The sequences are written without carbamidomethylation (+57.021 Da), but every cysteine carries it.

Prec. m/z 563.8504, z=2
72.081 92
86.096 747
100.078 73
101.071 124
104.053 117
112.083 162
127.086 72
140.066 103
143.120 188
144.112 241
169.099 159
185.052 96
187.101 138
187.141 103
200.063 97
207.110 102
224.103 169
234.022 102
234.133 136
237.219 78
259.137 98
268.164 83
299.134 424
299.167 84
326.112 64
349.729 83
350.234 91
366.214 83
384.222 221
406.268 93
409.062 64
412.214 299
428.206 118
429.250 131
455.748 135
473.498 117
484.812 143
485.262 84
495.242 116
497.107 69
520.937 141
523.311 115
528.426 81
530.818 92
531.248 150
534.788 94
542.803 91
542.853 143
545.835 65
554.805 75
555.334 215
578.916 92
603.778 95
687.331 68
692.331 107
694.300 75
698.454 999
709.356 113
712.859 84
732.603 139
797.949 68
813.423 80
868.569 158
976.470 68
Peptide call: unknown
Measured neutral mass: 1125.686 Da

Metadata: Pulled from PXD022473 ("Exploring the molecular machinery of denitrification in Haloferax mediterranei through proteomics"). This sample is of Haloferax mediterranei ATCC 33500 origin. Enzyme used for proteolysis: trypsin. Fragmented using CID.